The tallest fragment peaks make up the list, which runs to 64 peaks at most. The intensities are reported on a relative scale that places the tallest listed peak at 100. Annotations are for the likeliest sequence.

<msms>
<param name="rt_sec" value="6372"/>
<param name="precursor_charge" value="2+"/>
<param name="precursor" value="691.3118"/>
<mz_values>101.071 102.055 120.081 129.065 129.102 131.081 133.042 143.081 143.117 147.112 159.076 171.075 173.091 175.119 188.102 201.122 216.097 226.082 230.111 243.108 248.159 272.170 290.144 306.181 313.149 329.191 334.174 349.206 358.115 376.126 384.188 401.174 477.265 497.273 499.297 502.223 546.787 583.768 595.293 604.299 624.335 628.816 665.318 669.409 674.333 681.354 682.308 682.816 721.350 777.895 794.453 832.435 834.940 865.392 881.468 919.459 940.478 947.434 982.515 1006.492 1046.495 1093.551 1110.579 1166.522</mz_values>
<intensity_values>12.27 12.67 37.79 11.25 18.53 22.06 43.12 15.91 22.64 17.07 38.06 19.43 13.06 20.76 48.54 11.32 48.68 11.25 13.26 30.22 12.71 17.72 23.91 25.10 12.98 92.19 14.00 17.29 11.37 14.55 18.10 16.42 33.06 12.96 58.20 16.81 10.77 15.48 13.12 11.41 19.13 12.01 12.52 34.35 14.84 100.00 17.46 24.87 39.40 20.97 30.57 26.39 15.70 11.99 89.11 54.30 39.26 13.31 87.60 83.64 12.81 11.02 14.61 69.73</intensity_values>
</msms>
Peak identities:
  175.119 y1
  272.170 y2
  329.191 y3
  499.297 y5
  832.435 y8
  919.459 y9
  1006.492 y10
  1166.522 y11
  583.768 y11++
  216.097 b2
  376.126 b3
  358.115 b3-H2O
  188.102 a2
  682.308 precursor-H2O++
  133.042 imm. C(cam)
Best hit: NTC[Carbamidomethyl]SSM[Dioxidation]GLGIGPR
Match confidence: 0.90
Other candidates: none in contention
Elemental formula: C53H92N18O21S2
Calculated mass: 1380.6126 Da
Bonds covered: 8 of 12
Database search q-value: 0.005
Neutral mass: 1380.609 Da

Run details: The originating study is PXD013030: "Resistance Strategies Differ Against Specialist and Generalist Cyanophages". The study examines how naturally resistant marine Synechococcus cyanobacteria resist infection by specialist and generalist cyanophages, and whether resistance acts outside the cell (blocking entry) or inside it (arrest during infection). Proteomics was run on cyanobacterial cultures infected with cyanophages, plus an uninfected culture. Recorded for this sample: organism: Synechococcus; treatment: cyanophage infection. Protein cleavage by trypsin. Acquisition: HCD on Q Exactive.